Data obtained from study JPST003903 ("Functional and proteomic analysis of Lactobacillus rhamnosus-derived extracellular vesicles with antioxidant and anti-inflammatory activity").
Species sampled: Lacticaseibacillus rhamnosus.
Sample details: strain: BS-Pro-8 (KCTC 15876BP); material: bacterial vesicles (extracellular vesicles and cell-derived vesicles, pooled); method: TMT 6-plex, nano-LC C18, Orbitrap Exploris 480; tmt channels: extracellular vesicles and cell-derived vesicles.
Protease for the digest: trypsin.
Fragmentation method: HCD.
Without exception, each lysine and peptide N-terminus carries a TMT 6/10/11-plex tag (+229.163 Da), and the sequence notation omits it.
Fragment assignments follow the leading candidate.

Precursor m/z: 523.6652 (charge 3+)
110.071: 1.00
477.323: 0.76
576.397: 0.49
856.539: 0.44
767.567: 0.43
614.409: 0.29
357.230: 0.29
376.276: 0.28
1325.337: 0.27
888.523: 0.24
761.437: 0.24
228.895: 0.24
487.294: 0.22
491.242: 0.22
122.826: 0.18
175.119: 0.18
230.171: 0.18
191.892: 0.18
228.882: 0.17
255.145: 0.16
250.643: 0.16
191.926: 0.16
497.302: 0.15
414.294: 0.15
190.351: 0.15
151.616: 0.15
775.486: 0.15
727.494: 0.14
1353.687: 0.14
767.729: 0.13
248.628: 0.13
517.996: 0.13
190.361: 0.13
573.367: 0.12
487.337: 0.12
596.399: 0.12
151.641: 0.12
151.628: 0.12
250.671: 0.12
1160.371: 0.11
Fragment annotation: {"110.071": "immonium H", "477.323": "y2", "576.397": "y3", "856.539": "b6", "614.409": "b4", "357.230": "y4++", "376.276": "y1", "230.171": "intact tag", "497.302": "b7++", "414.294": "b2", "727.494": "b5", "517.996": "parent-NH3+++", "596.399": "b4-H2O"}
Shortlist:
#1 ALISLEHVTK (prob. 0.99)
Monoisotopic mass: 1567.9703 Da | Precursor mass error: +2.2 ppm | Explained intensity: 48% | Cleavages seen: 7 of 9 | Order not shown by the fragments: A1-L2, I3-S4